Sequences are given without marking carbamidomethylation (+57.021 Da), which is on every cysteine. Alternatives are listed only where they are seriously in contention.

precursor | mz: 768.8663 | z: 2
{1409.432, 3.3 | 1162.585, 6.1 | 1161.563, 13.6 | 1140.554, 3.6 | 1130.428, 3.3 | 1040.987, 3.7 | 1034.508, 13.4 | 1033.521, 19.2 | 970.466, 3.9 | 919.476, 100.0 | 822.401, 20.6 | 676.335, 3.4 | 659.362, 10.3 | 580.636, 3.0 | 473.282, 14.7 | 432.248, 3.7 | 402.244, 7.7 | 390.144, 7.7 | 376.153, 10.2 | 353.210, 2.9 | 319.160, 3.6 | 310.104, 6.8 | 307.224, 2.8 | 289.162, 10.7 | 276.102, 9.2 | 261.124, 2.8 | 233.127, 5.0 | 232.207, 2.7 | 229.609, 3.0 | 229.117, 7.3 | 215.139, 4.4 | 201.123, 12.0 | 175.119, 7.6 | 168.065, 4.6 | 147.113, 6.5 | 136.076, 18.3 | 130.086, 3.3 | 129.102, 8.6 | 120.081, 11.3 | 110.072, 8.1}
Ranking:
- DIM(ox)QNPYWAINR, high
Elemental formula: C68H101N19O20S; Monoisotopic mass: 1535.7191 Da; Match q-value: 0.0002; Source protein: TonB-linked outer membrane protein, SusC/RagA family (SAMN05444388_10228, A0A1M5IBV6); Species: Flavobacterium johnsoniae; Residues the ladder does not order: D1-I2, P6-Y7
Labelled peaks:
- Y immonium, 136.076
- y1, 175.119
- a2, 201.123
- b2, 229.117
- int(IM(ox)), 261.124
- int(M(ox)Q), 276.102
- y2, 289.162
- b3, 376.153
- int(M(ox)QN), 390.144
- y3, 402.244
- y4, 473.282
- y5, 659.362
- y7, 919.476
- y8, 1033.521
- y9, 1161.563

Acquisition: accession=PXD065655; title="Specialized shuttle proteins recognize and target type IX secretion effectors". Taxon: Flavobacterium johnsoniae. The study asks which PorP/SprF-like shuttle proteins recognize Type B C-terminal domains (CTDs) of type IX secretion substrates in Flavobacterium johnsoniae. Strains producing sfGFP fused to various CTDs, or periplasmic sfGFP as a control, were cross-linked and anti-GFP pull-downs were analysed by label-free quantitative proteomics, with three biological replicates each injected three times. Experimental condition: strain: CJ1827 (streptomycin-resistant derivative of ATCC 17061); material: cell lysate; medium: Casitone Yeast Extract (CYE); extract: anti-GFP co-immunoprecipitation after DSSO cross-linking. The digestion used trypsin. The data come from Q Exactive Plus. The software merged each recognised isotope cluster into one peak at charge 1.